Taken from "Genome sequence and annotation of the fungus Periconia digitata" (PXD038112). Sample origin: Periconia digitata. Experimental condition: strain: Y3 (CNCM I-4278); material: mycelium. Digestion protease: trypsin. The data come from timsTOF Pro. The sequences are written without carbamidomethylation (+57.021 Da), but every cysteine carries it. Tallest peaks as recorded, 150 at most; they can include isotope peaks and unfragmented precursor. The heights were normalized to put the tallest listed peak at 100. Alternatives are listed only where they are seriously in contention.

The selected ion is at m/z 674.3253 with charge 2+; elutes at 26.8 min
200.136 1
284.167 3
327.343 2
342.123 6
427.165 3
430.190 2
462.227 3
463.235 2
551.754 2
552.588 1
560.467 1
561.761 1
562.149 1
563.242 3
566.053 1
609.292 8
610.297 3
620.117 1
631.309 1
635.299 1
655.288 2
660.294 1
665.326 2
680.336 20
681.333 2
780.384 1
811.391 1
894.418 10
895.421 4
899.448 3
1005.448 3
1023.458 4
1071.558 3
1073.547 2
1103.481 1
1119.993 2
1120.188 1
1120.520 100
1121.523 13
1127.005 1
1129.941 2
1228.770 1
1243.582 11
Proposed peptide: NIPEDVAFAESR [confident, 99%]
Modified residues: none
Formula: C58H90N16O21
Share of listed intensity explained: 76%
Bonds covered: 6 of 11
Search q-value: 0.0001
Species: Periconia digitata
Order not fixed by the main ion series: N1-I2, D5-V6, A9-R12
Annotation:
a2+	200.136
y4+	462.227
y4+ 13C	463.235
y10-H2O++	551.754
y5+	609.292
y5+ 13C	610.297
precursor-H2O++	665.326
y6+	680.336
y6+ 13C	681.333
y8+	894.418
y8+ 13C	895.421
y9-H2O+	1005.448
y9+	1023.458
y10-NH3+	1103.481
y10+	1120.520
y10+ 13C	1121.523